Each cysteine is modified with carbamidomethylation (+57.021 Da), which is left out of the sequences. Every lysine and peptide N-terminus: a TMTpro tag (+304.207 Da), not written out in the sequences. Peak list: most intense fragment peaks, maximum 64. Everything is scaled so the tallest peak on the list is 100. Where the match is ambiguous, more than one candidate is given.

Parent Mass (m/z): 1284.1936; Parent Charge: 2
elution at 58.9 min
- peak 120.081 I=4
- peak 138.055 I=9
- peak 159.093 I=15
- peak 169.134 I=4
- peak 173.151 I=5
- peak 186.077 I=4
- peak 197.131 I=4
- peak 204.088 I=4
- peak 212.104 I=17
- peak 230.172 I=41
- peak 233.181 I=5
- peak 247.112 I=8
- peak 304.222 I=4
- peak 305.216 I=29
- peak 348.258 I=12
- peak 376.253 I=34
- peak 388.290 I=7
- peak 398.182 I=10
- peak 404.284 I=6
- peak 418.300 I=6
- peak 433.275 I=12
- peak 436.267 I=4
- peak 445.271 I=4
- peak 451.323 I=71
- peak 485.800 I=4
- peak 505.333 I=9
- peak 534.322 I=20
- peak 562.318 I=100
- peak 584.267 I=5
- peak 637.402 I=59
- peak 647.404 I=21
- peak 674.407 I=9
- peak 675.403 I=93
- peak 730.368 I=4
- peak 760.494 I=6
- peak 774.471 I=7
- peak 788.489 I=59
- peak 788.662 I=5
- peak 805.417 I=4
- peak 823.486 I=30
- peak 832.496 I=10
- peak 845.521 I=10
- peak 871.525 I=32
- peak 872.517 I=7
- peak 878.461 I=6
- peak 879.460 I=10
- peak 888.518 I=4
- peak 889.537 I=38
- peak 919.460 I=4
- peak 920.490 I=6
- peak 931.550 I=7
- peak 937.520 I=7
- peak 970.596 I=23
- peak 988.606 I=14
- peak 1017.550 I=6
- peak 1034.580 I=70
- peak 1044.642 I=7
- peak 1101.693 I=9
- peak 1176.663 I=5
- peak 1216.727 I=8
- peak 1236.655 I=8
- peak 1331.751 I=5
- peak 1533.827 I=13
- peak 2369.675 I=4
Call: AGEIITVLDDSDPNWWK (0.99)
Modified residues: only the fixed ones
Precursor error: +6.3 ppm
Explained intensity: 75%
Order not shown by the fragments: S11-D12
Ions assigned:
y_1+: 451.323
y_2+: 637.402
y_3+: 823.486
y_4+: 937.520
y_5+: 1034.580
y_7+: 1236.655
b_1+: 376.253
b_2+: 433.275
b_3+: 562.318
b_4+: 675.403
b_5+: 788.489
b_6+: 889.537
b_7+: 988.606
b_8+: 1101.693
b_9+: 1216.727
b_10+: 1331.751
y_4-NH3+: 920.490
y_5-NH3+: 1017.550
b_6-H2O+: 871.525
b_7-H2O+: 970.596
a_1+: 348.258
a_3+: 534.322
a_5+: 760.494
int. PN: 212.104
int. PNW: 398.182
int. PNWW: 584.267
W immonium: 159.093
cleaved tag: 305.216

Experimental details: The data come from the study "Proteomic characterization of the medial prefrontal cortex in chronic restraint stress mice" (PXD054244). Derived from Mus musculus. Proteolysis was carried out with trypsin. Data acquired on Orbitrap Fusion Lumos.